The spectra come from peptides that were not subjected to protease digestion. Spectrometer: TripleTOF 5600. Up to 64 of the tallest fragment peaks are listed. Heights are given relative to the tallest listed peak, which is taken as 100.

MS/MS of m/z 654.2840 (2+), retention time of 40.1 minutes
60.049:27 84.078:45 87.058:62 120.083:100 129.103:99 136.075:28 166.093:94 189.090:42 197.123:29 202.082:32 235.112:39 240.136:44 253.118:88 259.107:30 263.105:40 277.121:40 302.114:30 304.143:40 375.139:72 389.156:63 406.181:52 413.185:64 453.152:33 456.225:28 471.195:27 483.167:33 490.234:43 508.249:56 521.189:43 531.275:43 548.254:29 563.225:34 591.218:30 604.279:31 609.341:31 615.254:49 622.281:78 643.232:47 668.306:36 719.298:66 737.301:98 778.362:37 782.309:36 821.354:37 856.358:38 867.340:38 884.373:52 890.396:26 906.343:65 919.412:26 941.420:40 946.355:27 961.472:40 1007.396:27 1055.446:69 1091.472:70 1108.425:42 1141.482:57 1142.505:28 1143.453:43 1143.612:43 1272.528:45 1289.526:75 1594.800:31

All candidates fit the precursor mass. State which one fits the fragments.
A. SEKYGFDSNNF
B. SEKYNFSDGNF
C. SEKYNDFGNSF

Candidate C. Matches among the b and y ions: 2 for A, 3 for B and 8 for C.

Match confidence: 0.99
Peaks accounted for:
120.083,F immonium
136.075,Y immonium
189.090,a2
235.112,y2-H2O
253.118,y2
471.195,b8²⁺
490.234,b4-H2O
508.249,b4
563.225,b10-NH3²⁺
604.279,b5-H2O
622.281,b5
719.298,b6-H2O
737.301,b6
782.309,y7-H2O
867.340,b7-NH3
884.373,b7
946.355,y8-NH3
1055.446,b9
1091.472,y9